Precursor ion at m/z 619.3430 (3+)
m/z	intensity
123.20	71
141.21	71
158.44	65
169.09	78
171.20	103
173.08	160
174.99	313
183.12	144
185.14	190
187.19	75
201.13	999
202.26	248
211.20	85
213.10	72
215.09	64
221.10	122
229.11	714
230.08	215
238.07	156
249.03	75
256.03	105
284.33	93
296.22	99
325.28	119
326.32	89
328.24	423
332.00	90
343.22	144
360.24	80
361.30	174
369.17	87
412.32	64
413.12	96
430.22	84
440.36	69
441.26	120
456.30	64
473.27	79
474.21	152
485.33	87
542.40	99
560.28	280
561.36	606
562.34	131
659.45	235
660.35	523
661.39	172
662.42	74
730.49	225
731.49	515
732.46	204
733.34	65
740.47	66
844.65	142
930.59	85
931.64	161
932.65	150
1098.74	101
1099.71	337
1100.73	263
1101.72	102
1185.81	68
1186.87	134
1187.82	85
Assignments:
174.99  y1
361.30  y3
474.21  y4
561.36  y5
660.35  y6
731.49  y7
844.65  y8
931.64  y9
1099.71  y11
1186.87  y12
229.11  b2
328.24  b3
441.26  b4
542.40  b5
343.22  y3-H2O
456.30  y4-H2O
211.20  b2-H2O
740.47  b7-NH3
201.13  a2
562.34  y5 iso1
661.39  y6 iso1
732.46  y7 iso1
1100.73  y11 iso1
1187.82  y12 iso1
Possible peptides:
1) N[Deamidated]IVLTQSPASLAVSLGQ[Deamidated]R (very likely, 95%)
Chemical formula: C80H138N22O28; Monoisotopic mass: 1855.0051 Da; Error: +1.1 ppm; Share of listed intensity explained: 59%; Neutral mass: 1855.007 Da; Stretches of unproven order: N1-I2, P8-A9, G16-Q17

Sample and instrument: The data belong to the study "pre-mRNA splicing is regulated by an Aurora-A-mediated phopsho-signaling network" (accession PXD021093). The biological material was derived from Homo sapiens. Recorded for this sample: strain: U2OS; material: whole cell extract; treatment: paclitaxel (mitotic arrest); dose: 1 µg/ml; time: 18 h; extract: anti-GFP affinity purification, on-bead digest. Digest: trypsin. Analysis was carried out on Orbitrap Fusion. The fragment scans are low resolution (about ±0.5 m/z).